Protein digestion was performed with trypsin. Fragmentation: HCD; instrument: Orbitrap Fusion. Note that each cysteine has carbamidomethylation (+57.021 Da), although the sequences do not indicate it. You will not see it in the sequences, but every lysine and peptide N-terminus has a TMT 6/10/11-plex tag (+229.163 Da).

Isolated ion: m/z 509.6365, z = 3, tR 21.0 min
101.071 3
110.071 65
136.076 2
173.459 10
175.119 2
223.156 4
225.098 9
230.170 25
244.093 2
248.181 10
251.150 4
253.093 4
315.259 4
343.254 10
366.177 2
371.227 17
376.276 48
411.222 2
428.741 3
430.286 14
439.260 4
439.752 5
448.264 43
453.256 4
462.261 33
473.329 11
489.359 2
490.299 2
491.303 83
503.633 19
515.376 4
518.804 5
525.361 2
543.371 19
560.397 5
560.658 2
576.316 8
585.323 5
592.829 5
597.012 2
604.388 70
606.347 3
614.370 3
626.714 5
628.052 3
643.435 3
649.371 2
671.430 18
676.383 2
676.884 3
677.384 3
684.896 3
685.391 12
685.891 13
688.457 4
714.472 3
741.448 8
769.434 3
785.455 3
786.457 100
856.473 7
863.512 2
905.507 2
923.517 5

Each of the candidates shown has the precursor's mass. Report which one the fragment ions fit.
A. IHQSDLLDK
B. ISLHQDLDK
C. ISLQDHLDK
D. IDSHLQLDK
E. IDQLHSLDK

C.

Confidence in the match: confident
Peak labels:
immonium Q 101.071
immonium H 110.071
int. HL-CO 223.156
int. DH-CO 225.098
tag ion 230.170
int. QD 244.093
int. HL 251.150
int. DH 253.093
a1+ 315.259
b1+ 343.254
int. DHL 366.177
y4++ 371.227
y1+ 376.276
y5++ 428.741
b2+ 430.286
b6-H2O++ 453.256
b6++ 462.261
y2+ 491.303
parent-H2O+++ 503.633
a3+ 515.376
b7++ 518.804
b3-H2O+ 525.361
b3+ 543.371
b8++ 576.316
y8++ 592.829
y3+ 604.388
a4+ 643.435
b4+ 671.430
y4+ 741.448
b5-NH3+ 769.434
b5+ 786.457
y5+ 856.473
b6-H2O+ 905.507
b6+ 923.517